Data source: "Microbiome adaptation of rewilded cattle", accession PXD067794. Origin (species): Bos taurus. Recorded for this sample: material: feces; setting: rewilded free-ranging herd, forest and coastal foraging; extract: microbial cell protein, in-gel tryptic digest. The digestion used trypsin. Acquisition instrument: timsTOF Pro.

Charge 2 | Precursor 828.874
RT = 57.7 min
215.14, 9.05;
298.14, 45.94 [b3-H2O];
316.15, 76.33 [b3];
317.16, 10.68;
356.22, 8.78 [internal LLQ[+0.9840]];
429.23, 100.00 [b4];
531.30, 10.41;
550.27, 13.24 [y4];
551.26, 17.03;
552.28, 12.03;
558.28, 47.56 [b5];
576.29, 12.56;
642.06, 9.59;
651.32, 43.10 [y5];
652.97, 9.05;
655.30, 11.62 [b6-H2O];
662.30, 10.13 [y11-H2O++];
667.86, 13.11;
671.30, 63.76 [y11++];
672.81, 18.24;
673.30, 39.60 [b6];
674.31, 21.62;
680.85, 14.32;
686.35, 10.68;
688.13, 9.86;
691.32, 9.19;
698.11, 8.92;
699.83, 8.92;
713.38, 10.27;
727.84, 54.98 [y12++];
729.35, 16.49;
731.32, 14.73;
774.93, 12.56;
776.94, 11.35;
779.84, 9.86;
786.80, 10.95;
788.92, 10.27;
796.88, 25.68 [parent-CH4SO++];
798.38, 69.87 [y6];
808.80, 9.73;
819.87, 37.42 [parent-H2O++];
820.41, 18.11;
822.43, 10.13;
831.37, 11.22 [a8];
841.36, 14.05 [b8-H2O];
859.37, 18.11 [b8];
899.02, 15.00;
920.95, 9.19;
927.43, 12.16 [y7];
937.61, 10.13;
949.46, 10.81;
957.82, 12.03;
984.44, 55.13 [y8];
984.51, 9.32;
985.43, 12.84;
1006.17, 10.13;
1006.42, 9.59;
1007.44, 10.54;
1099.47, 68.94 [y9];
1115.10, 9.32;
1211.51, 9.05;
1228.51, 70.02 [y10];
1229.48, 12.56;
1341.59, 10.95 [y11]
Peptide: DSLLQ[+0.9840]DGEFTM[+15.9949]DLR (confidence 0.99)
PTMs: deamidation on Q5 and oxidation on M11
Chemical formula: C69H109N17O28S
Bond coverage: 9 of 13
Measured neutral mass: 1655.733 Da